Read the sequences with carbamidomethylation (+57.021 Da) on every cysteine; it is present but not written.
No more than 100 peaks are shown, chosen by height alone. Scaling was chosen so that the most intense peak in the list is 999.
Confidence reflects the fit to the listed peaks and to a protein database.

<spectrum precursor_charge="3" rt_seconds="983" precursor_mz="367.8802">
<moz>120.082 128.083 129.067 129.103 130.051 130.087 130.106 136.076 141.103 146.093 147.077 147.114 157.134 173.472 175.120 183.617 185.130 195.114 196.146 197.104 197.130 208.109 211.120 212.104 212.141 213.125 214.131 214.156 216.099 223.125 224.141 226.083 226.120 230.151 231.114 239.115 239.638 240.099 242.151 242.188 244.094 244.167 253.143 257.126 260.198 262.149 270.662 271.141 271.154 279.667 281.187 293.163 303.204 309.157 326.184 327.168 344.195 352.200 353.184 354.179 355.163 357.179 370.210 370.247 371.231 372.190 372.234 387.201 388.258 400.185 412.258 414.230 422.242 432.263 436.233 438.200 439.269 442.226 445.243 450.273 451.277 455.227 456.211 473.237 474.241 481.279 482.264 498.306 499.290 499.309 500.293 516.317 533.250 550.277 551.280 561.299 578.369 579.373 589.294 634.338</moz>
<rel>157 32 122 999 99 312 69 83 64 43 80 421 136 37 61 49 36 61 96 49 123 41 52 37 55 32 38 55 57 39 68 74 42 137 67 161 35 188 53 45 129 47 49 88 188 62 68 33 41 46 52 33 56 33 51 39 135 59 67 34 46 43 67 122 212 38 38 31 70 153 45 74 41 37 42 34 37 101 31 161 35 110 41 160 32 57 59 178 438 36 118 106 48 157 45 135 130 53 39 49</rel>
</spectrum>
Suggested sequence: TKNELQQLK
Estimated confidence: secure, 99%
Mods: none
Molecular formula: C47H84N14O16
Calculated monoisotopic mass: 1100.6190 Da
Mass error: -0.2 ppm
Matched intensity: 48%
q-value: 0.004
Neutral mass: 1100.619 Da
Stretches of unproven order: T1-K2
Assignments: 129.103 = y1-H2O, 130.087 = y1-NH3, 130.106 = y1-H2O iso1, 147.114 = y1, 212.141 = b2-H2O, 213.125 = b2-NH3, 230.151 = b2, 242.188 = y2-H2O, 260.198 = y2, 326.184 = b3-H2O, 327.168 = b3-NH3, 344.195 = b3, 354.179 = internal KNE-H2O, 357.179 = internal NEL, 370.210 = internal LQQ, 370.247 = y3-H2O, 371.231 = y3-NH3, 372.190 = internal KNE, 372.234 = y3-NH3 iso1, 388.258 = y3, 445.243 = a4, 455.227 = b4-H2O, 456.211 = b4-NH3, 473.237 = b4, 474.241 = b4 iso1, 498.306 = y4-H2O, 499.290 = y4-NH3, 499.309 = y4-H2O iso1, 500.293 = y4-NH3 iso1, 516.317 = y4

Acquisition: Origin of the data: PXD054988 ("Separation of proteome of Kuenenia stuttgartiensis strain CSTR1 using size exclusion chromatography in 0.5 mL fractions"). Species: Candidatus Kuenenia stuttgartensis. The protease here was trypsin. Acquisition details: instrument Orbitrap Fusion, fragmentation HCD.